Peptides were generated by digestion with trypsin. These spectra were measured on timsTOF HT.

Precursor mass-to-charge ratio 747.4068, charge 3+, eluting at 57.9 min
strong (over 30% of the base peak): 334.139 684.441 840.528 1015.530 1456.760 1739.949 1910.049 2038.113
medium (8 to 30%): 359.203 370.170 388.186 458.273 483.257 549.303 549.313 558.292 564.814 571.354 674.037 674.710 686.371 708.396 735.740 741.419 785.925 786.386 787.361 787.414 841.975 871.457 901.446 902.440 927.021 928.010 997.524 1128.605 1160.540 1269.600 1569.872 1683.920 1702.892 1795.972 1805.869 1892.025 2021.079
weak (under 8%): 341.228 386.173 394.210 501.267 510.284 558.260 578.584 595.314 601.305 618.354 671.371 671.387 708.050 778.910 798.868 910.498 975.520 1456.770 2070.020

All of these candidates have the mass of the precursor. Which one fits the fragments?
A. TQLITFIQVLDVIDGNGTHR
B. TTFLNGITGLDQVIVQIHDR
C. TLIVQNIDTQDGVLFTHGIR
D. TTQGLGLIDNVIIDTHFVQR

Answer: D
Matched b and y ions by option: 0 for A, 1 for B, 0 for C and 18 for D.

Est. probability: 99%
Fragment ions:
  370.170 b4-H2O
  388.186 b4
  394.210 y6²⁺
  483.257 b5-H2O
  501.267 b5
  549.313 y4
  558.292 b6
  564.814 y9²⁺
  671.371 b7
  686.371 y5
  787.414 y6
  841.975 y14²⁺
  902.440 y7
  927.021 y16²⁺
  997.524 y8-H2O
  1015.530 y8
  1128.605 y9
  1456.760 y12
  1739.949 y15
  1892.025 y17-H2O
  1910.049 y17
  2021.079 y18-NH3
  2038.113 y18
Apparently also in the isolation window: AFDLPNGAPYNLQGVIIVPSR, charge 3, m/z 747.74; its peaks: b3 334.139, y3 359.203, y4 458.273, y5 571.354, y6 684.441, y8 840.528, b11 1160.540